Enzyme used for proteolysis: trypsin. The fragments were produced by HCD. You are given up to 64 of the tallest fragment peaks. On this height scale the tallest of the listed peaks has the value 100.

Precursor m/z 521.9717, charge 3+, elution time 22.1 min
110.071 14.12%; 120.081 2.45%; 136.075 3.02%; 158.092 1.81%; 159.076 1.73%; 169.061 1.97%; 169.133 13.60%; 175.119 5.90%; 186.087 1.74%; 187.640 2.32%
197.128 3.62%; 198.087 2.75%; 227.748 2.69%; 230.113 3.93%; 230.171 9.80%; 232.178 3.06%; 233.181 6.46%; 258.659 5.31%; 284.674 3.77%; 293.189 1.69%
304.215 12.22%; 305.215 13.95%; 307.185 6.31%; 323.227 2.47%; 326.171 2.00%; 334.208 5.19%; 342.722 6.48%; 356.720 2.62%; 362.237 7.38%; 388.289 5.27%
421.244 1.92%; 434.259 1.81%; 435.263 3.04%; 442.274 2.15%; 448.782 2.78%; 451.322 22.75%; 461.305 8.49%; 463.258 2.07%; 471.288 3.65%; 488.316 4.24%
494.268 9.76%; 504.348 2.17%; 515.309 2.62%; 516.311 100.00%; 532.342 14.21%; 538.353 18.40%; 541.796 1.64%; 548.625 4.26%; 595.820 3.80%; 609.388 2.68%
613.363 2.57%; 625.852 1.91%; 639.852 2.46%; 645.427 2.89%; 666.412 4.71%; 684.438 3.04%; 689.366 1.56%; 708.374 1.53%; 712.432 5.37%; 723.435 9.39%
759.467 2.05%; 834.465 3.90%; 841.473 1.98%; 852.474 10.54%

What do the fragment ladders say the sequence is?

The precursor's neutral mass is 1562.893 Da, given m/z 521.9717 and charge 3+.

Start at 19.018 (water plus a proton) and follow the y series from the C-terminus:
y1 451.322: +432.304 = K(+304.21)
y2 538.353: +87.031 = S
y3 609.388: +71.035 = A
y4 666.412: +57.024 = G
y5 723.435: +57.023 = G
y6 852.474: +129.039 = E
From the last y ion up to MH+: 711.43 = a stretch that the mass alone does not identify

b-ion ladder, read starting at the N-terminus, from a single proton (1.007):
b2 516.311: +515.304 = tentatively N + P, after taking off the terminal +304.21, order unknown
b3 613.363: +97.052 = P
b4 712.432: +99.069 = V
b5 841.473: +129.041 = E

That gives [515.304]PVEGGASK[+304.2071]; these steps do not settle the rest.

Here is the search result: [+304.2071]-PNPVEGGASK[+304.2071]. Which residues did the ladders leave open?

515.304 = [+304.2071]-PN (calculated 515.303)
The whole peptide comes to 1562.891 Da, against 1562.893 measured.

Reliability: 99%
Annotated peaks:
159.076  AS internal
169.133  PV-CO internal
186.087  GGA internal
197.128  PV internal
305.215  whole tag
326.171  PVE internal
451.322  y1
488.316  a2
516.311  b2
538.353  y2
609.388  y3
613.363  b3
666.412  y4
684.438  a4
712.432  b4
723.435  y5
834.465  y6-H2O
841.473  b5
852.474  y6